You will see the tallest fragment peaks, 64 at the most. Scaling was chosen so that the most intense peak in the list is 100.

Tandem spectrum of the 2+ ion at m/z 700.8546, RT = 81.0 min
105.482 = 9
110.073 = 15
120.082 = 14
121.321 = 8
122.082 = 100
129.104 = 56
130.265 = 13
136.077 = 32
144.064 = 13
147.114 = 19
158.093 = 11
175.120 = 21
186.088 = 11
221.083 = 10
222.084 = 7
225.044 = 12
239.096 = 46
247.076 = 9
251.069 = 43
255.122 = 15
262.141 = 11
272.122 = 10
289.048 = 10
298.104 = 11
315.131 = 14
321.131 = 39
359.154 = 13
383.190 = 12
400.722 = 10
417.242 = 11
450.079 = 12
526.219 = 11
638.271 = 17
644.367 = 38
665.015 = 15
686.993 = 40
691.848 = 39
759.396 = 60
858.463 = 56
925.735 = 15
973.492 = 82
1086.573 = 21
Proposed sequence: QGEIDVDNIIER (confidence 99%)
Modified residues: none; Molecular formula: C58H97N17O23; Calculated mass: 1399.6943 Da; Matched intensity: 38%; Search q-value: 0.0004; Measured neutral mass: 1399.695 Da; Order not fixed by the main ion series: Q1-G2, N8-I9, I10-E11
Matched peaks:
105.482 = 9 ?
110.073 = 15 ?
120.082 = 14 ?
121.321 = 8 ?
122.082 = 100 ?
129.104 = 56 ?
130.265 = 13 ?
136.077 = 32 ?
144.064 = 13 ?
147.114 = 19 ?
158.093 = 11 a2
175.120 = 21 y1
186.088 = 11 b2
221.083 = 10 ?
222.084 = 7 ?
225.044 = 12 ?
239.096 = 46 ?
247.076 = 9 ?
251.069 = 43 ?
255.122 = 15 ?
262.141 = 11 ?
272.122 = 10 ?
289.048 = 10 ?
298.104 = 11 b3-NH3
315.131 = 14 b3
321.131 = 39 ?
359.154 = 13 ?
383.190 = 12 ?
400.722 = 10 ?
417.242 = 11 y3
450.079 = 12 ?
526.219 = 11 b5-NH3
638.271 = 17 ?
644.367 = 38 y5
665.015 = 15 ?
686.993 = 40 ?
691.848 = 39 precursor-H2O^2
759.396 = 60 y6
858.463 = 56 y7
925.735 = 15 ?
973.492 = 82 y8
1086.573 = 21 y9

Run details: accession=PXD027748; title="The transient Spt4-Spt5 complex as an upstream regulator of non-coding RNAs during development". This sample is of Paramecium tetraurelia origin. Recorded for this sample: material: whole-cell extract; time: beginning of sexual cycle (meiosis); medium: WGP medium, then starved; extract: anti-FLAG immunoprecipitate. The proteins had been digested by trypsin. The mass spectrometer used for acquisition was Q Exactive.